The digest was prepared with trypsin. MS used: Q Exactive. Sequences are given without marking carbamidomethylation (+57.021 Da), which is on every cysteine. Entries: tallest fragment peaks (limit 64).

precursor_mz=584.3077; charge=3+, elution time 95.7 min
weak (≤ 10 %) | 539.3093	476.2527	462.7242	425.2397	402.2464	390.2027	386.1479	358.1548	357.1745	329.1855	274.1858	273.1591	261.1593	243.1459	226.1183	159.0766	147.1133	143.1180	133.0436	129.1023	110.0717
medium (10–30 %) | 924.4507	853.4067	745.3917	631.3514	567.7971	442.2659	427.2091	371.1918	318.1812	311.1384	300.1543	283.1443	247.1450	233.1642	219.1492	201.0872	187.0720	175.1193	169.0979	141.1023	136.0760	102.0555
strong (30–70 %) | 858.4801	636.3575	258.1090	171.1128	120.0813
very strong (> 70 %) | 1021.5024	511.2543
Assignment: LGEAVFIPAGCPHQVR
Estimated confidence: 0.99
Alternative assignments: none
Modified residues: only the fixed ones
Precursor mass error: +1.6 ppm
Explained intensity: 79%
Observed mass: 1749.901 Da
Assigned peaks: {"175.1193": "y1", "274.1858": "y2", "402.2464": "y3", "539.3093": "y4", "636.3575": "y5", "853.4067": "y7", "427.2091": "y7²⁺", "924.4507": "y8", "462.7242": "y8²⁺", "1021.5024": "y9", "511.2543": "y9²⁺", "567.7971": "y10²⁺", "171.1128": "b2", "300.1543": "b3", "371.1918": "b4", "143.1180": "a2", "141.1023": "int. PA-CO", "159.0766": "int. GE-CO", "169.0979": "int. PA", "187.0720": "int. GE", "201.0872": "int. EA", "219.1492": "int. VF-CO", "226.1183": "int. PAG", "233.1642": "int. FI-CO", "247.1450": "int. VF", "258.1090": "int. GEA", "261.1593": "int. FI", "318.1812": "int. AVF", "357.1745": "int. GEAV", "386.1479": "int. PAGC", "102.0555": "E immonium", "110.0717": "H immonium", "120.0813": "F immonium", "133.0436": "C(cam) immonium"}